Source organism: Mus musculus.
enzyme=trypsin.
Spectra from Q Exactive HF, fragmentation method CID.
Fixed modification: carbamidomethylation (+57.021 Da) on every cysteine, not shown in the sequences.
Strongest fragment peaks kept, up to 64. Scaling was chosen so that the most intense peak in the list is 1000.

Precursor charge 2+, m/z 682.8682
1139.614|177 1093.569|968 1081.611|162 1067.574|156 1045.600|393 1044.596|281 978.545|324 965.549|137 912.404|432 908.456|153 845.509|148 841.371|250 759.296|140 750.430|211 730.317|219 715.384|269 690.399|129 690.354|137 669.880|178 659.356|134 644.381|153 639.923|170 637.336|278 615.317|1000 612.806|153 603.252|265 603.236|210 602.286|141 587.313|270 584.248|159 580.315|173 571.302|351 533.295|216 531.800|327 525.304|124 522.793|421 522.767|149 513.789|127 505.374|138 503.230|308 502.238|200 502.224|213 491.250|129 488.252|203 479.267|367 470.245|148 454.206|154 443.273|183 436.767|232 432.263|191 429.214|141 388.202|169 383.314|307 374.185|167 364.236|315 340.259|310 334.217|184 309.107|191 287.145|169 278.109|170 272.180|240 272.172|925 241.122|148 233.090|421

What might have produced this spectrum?
[-17.0265]-QIYNLIHLDPR
Estimated confidence: very likely
Other possibilities: nothing close

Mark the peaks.
272.172 y2 | 364.236 int LIH | 432.263 y7++ | 502.224 b4 | 615.317 b5 | 637.336 y5 | 750.430 y6 | 845.509 y7-H2O | 978.545 b8 | 1093.569 b9

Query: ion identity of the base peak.
m/z 615.317 is assigned as b5, that is, the first 5 residues (QIYNL), charge 1+.

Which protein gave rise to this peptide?
Protein fem-1 homolog B (Fem1b, Q9Z2G0), residues 470 to 480.

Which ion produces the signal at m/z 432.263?
The peak at m/z 432.263 is assigned to y7++, which represents the last 7 residues (LIHLDPR), charge 2+.